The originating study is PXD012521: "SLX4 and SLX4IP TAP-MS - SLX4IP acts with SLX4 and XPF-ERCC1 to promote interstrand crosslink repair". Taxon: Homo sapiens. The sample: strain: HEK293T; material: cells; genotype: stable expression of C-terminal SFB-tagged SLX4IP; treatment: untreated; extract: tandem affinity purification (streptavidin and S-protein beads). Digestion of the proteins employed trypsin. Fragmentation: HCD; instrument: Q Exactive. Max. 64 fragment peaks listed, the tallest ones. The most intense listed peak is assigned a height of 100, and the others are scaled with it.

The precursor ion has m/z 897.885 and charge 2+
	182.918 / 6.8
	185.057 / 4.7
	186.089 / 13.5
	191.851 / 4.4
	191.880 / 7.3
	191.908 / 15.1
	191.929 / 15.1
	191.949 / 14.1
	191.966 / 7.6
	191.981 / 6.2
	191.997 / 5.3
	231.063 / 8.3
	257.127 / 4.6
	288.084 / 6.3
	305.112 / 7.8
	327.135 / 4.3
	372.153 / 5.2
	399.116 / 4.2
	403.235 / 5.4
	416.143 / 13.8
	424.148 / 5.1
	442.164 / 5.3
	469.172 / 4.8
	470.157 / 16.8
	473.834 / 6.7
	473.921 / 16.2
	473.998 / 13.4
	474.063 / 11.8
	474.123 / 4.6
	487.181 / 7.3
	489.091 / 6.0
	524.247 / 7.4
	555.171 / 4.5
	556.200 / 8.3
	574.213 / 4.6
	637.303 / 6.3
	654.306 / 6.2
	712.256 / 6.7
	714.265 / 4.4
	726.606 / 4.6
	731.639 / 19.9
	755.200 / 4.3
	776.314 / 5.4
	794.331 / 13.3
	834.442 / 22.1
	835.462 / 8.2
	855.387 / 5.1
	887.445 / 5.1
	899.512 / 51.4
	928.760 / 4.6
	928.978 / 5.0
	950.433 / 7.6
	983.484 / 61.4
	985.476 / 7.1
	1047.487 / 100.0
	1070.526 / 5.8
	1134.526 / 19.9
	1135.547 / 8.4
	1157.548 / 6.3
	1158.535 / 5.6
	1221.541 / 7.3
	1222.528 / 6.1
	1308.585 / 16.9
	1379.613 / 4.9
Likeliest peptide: N(deam)DGQASSSPPSESM(ox)GQAK, strong
Mods: deamidation on N1 and oxidation on M14
Monoisotopic mass: 1793.7374 Da
Explained intensity: 47%
Cleavages seen: 10 of 17
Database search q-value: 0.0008
Observed mass: 1793.755 Da
Peak identities: {"231.063": "b2", "257.127": "internal GQA", "288.084": "b3", "372.153": "internal DGQA", "399.116": "b4-NH3", "403.235": "y4", "416.143": "b4", "469.172": "b5-H2O", "470.157": "b5-NH3", "487.181": "b5", "524.247": "y10++", "556.200": "b6-H2O", "574.213": "b6", "637.303": "y6", "950.433": "y9", "983.484": "y10-CH4SO", "1047.487": "y10", "1070.526": "y11-CH4SO", "1134.526": "y11", "1157.548": "y12-CH4SO", "1221.541": "y12", "1308.585": "y13", "1379.613": "y14"}